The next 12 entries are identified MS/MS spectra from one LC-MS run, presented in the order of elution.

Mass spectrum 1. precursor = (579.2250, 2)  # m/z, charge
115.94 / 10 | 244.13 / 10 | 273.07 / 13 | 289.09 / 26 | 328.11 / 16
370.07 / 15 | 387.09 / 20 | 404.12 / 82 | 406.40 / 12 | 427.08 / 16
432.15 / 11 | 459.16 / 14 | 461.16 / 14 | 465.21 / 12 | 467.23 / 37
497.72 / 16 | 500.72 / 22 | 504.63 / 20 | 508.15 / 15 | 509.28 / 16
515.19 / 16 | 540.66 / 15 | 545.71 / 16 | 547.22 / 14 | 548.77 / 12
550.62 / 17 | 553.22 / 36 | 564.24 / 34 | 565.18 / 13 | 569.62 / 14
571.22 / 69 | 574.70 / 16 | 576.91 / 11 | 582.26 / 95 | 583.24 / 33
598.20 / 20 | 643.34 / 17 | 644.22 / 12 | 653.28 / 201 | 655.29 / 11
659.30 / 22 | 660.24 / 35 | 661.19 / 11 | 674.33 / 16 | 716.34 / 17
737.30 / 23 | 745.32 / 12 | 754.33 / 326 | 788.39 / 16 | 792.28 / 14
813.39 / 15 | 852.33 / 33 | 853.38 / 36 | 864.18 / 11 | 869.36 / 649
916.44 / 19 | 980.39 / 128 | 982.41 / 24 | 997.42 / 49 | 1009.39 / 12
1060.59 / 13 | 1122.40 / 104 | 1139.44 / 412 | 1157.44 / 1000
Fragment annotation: p at 1157.44, y7 at 869.36, y6 at 754.33, y5 at 653.28, y8-NH3 at 980.39, y4 at 582.26, b3 at 404.12, y8 at 997.42, y3 at 467.23, y4-H2O at 564.24, y7-NH3 at 852.33, y6-NH3 at 737.30, b3-NH3 at 387.09
Leading candidate: C(+57.02)QDTADEYR (very high, 99%)
Formula: C45H68N14O20S
Mass error: -8.7 ppm
Matched intensity: 66%
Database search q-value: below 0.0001
Protein's organism: Periconia digitata

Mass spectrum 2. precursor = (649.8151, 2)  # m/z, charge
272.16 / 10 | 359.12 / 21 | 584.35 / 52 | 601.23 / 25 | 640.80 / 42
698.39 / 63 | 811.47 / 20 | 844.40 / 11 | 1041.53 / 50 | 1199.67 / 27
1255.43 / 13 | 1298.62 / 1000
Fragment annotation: p at 1298.62, y6 at 698.39, y5 at 584.35, y9 at 1041.53, b5 at 601.23, y7 at 811.47
Leading candidate: (+42.01)-SQDDINPSKPR (high, 90%)
Formula: C53H87N17O21
Mass error: -8.2 ppm
Matched intensity: 91%
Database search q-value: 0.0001
Protein's organism: Periconia digitata

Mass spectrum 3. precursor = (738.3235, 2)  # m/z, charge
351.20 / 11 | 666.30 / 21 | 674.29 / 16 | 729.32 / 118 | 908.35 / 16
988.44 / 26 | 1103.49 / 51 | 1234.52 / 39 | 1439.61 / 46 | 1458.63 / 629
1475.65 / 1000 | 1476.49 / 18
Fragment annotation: p at 1475.65, p-H2O^2+ at 729.32, y10 at 1103.49, y11 at 1234.52, y9 at 988.44, y6 at 666.30, y12^2+ at 674.29, b8-NH3 at 908.35, y3 at 351.20
Leading candidate: QIMDGHQDAEGFK (high, 90%)
Formula: C62H94N18O22S
Mass error: -12.6 ppm
Matched intensity: 65%
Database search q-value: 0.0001
Protein's organism: Periconia digitata

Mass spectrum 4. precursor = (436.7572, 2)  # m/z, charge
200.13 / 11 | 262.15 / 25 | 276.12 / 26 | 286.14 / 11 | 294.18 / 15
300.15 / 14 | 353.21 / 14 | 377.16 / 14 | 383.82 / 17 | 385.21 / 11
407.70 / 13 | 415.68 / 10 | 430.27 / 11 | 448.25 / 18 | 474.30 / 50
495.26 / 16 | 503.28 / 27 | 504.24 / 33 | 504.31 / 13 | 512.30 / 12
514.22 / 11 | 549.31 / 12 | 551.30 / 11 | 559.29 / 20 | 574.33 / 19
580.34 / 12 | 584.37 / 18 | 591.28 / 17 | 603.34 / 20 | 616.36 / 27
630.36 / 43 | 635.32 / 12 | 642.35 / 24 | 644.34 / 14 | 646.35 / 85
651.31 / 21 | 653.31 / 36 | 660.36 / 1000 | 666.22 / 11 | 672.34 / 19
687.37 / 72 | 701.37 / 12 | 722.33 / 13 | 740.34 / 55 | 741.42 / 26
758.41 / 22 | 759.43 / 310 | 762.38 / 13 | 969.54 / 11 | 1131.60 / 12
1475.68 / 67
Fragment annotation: y6 at 660.36, y7 at 759.43, y4 at 474.30, y7-H2O at 741.42, y2 at 262.15, y6-H2O at 642.35, y5 at 603.34, int(GEL) at 300.15, b5 at 512.30, int(VGE) at 286.14
Leading candidate: IVGELVSR (very high, 99%)
Formula: C38H69N11O12
Mass error: -14.7 ppm
Matched intensity: 62%
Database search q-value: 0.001
Protein's organism: Periconia digitata

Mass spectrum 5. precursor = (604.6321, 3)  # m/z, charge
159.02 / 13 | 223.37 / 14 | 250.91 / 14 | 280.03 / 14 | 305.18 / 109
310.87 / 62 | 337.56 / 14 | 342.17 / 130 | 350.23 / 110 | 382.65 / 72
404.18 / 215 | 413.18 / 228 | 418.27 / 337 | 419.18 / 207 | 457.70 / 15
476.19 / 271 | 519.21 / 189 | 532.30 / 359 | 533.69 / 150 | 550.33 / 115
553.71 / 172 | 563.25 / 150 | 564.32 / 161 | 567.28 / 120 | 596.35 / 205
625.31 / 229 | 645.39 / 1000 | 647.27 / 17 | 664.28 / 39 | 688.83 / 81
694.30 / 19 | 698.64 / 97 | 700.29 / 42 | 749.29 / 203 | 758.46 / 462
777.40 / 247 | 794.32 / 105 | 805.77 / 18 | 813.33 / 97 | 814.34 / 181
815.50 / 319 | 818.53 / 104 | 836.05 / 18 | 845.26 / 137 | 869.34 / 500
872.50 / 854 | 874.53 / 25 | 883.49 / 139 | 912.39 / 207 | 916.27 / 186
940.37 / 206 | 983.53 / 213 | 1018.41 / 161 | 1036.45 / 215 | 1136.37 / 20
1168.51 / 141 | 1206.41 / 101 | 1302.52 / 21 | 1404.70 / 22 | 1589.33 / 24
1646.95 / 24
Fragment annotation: y6 at 645.39, y9 at 872.50, b12 at 869.34, y7 at 758.46, y5 at 532.30, y4 at 418.27, y8 at 815.50, y18^2+ at 777.40, y11-NH3 at 983.53, b13 at 940.37, y3 at 305.18, b11-H2O at 794.32, b18-H2O^2+ at 688.83
Leading candidate: GGSGGGHTGSGGAGGLLNLASK (high, 90%)
Formula: C73H122N26O28
Mass error: -9.8 ppm
Matched intensity: 48%
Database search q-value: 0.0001
Protein's organism: Periconia digitata

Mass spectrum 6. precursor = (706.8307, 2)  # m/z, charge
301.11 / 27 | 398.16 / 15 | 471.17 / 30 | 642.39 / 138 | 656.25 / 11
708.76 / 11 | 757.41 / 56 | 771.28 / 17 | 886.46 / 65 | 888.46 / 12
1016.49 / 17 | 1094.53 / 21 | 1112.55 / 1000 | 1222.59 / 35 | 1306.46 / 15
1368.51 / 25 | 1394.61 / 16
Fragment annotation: y10 at 1112.55, y6 at 642.39, y8 at 886.46, y7 at 757.41, y11-H2O at 1222.59, int(PEED) at 471.17, b3 at 301.11, y10-H2O at 1094.53, b4 at 398.16, b6 at 656.25
Leading candidate: DGQPEEDPSVLAR (high, 90%)
Formula: C58H93N17O24
Mass error: -7.8 ppm
Matched intensity: 93%
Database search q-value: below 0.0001
Protein's organism: Periconia digitata

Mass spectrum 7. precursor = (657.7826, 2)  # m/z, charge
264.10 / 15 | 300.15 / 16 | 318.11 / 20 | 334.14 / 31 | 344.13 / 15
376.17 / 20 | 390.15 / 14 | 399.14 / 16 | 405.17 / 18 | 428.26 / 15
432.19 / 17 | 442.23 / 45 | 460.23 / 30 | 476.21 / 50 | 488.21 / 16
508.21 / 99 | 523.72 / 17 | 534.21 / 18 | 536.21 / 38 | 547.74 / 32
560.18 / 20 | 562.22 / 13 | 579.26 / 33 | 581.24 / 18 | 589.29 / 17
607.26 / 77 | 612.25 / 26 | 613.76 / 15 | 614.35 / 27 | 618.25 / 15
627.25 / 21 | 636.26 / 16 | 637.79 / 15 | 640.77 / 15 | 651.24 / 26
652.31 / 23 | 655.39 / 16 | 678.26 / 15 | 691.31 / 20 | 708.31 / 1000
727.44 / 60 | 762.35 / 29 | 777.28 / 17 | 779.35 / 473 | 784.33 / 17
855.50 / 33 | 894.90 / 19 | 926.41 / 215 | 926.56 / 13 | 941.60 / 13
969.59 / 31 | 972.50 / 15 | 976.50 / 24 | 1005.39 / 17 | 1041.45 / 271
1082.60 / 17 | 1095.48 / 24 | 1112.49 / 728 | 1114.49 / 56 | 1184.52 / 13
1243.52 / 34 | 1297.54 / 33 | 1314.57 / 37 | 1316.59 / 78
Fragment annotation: y6 at 708.31, y10 at 1112.49, y7 at 779.35, y9 at 1041.45, y8 at 926.41, b6 at 607.26, b5 at 536.21, y11 at 1243.52, a6 at 579.26, y10-H2O^2+ at 547.74, int(ADF) at 334.14, y10-NH3 at 1095.48, int(MAD) at 318.11, b10 at 1005.39, y11-NH3^2+ at 613.76
Leading candidate: AMADFAPDADYK (very high, 99%)
Formula: C58H83N13O20S
Mass error: -7.0 ppm
Matched intensity: 71%
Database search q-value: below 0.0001
Protein's organism: Periconia digitata

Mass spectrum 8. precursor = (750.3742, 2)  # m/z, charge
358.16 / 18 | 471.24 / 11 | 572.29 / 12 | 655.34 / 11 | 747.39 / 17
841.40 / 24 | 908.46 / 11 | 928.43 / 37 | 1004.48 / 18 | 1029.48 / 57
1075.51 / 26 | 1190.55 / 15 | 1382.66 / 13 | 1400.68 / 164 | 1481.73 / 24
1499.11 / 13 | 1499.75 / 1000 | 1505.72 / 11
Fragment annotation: p at 1499.75, y13 at 1400.68, y10 at 1075.51, y9 at 1004.48, y7 at 747.39, y11 at 1190.55, y13-H2O at 1382.66
Leading candidate: VPLDAEQLDSDAVK (high, 90%)
Formula: C64H106N16O25
Mass error: -11.8 ppm
Matched intensity: 85%
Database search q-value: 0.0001
Protein's organism: Periconia digitata

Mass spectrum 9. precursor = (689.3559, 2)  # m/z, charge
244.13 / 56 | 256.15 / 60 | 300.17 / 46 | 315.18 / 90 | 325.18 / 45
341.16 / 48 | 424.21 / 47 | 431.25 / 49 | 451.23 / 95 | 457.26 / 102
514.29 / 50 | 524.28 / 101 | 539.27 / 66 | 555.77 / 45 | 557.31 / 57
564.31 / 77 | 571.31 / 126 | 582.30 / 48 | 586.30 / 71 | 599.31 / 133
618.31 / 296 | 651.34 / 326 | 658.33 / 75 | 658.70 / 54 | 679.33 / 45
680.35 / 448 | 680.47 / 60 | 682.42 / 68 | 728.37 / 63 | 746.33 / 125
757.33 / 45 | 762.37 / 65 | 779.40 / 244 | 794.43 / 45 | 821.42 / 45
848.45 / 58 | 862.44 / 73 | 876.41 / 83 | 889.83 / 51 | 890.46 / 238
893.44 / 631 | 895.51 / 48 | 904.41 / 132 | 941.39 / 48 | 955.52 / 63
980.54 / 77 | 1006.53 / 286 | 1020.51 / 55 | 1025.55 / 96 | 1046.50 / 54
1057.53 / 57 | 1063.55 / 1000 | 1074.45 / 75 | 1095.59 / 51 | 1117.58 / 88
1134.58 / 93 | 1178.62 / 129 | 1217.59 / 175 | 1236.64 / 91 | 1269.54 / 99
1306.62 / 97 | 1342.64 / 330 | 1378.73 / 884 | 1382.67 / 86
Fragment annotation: y9 at 1063.55, y7 at 893.44, p-H2O^2+ at 680.35, y5 at 651.34, y11^2+ at 618.31, y8 at 1006.53, y6 at 779.40, b7 at 599.31, a7 at 571.31, y3 at 451.23, y10 at 1134.58, y10-NH3 at 1117.58, y7-NH3 at 876.41, y4 at 564.31, y6-NH3 at 762.37, b11-NH3 at 1057.53, b3 at 244.13
Leading candidate: AATAGLNQSLFER (very high, 99%)
Formula: C59H96N18O20
Mass error: -5.5 ppm
Matched intensity: 47%
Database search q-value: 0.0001
Protein's organism: Periconia digitata

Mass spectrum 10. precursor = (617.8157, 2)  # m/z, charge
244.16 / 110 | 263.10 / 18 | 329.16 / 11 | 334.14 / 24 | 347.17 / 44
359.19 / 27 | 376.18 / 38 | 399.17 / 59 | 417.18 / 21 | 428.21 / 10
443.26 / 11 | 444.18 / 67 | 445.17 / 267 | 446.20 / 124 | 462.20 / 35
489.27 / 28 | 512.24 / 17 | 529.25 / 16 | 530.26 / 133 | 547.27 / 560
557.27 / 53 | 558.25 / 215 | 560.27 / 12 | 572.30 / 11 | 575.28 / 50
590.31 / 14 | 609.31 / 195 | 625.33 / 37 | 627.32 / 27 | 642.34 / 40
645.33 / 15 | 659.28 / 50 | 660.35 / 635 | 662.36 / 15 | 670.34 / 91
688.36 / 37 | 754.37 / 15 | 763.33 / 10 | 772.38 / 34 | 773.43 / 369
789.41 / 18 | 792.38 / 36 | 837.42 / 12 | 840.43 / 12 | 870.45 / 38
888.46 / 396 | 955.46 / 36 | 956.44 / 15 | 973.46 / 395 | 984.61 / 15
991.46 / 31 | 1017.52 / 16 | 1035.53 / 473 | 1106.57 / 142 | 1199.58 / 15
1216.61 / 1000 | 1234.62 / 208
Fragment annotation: y6 at 660.35, y5 at 547.27, y9 at 1035.53, y8 at 888.46, b9-H2O at 973.46, y7 at 773.43, b4-NH3 at 445.17, b5-NH3 at 558.25, p at 1234.62, y10 at 1106.57, y2 at 244.16, b4-H2O at 444.18, b5-H2O at 557.27, b5 at 575.28, b3 at 347.17, y6-H2O at 642.34, int(FDL) at 376.18, y8-H2O at 870.45, b6 at 688.36, b4 at 462.20, b7-NH3 at 772.38, b9 at 991.46, int(FDLI) at 489.27, y3 at 359.19, int(AFD) at 334.14, int(FD) at 263.10, b7 at 789.41, y9-H2O at 1017.52, y5-H2O at 529.25, b3-H2O at 329.16, y4-H2O at 428.21
Leading candidate: QAFDLITSDPK (very high, 99%)
Formula: C55H87N13O19
Mass error: -5.9 ppm
Matched intensity: 69%
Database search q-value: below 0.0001
Protein's organism: Periconia digitata

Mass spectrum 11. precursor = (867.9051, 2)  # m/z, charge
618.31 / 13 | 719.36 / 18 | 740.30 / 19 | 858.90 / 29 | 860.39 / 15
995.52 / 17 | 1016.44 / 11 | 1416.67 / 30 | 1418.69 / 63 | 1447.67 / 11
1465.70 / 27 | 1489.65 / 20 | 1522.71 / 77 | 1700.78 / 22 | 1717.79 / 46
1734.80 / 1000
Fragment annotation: p at 1734.80, y14 at 1522.71, p-H2O^2+ at 858.90, y13 at 1465.70, b7 at 740.30, y7 at 719.36, y9 at 995.52, y6 at 618.31, y13-H2O at 1447.67, b9 at 1016.44
Leading candidate: DPGPMNQYLTTGDLGR (high, 90%)
Formula: C73H115N21O26S
Mass error: -5.0 ppm
Matched intensity: 86%
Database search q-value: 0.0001
Protein's organism: Periconia digitata

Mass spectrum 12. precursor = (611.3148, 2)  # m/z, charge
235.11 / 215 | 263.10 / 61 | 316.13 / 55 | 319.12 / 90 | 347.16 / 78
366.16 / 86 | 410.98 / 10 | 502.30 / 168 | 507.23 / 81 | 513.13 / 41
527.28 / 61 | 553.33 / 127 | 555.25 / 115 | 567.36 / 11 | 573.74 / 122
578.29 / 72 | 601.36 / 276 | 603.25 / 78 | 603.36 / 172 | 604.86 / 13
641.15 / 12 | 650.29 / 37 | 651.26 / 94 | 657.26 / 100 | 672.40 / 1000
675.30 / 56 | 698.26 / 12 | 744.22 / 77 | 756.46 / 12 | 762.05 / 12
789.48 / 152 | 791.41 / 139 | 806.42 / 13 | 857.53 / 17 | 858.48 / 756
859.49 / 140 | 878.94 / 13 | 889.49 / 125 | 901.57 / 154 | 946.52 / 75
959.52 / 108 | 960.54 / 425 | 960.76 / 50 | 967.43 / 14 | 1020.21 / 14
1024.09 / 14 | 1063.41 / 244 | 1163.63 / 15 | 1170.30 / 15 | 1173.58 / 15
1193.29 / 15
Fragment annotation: y6 at 672.40, y7 at 858.48, y5 at 601.36, a2 at 235.11, y4 at 502.30, y8 at 959.52, b5-H2O at 603.25, b2 at 263.10
Leading candidate: DFTWAVDLVR (very high, 99%)
Formula: C57H84N14O16
Mass error: -3.2 ppm
Matched intensity: 45%
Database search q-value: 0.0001
Protein's organism: Periconia digitata

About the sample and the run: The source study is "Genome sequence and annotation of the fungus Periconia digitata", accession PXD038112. In terms of species, the sample is from Periconia digitata. Sample details: strain: Y3 (CNCM I-4278); material: mycelium. Proteolysis was carried out with trypsin. The mass spectrometer used for acquisition was timsTOF Pro.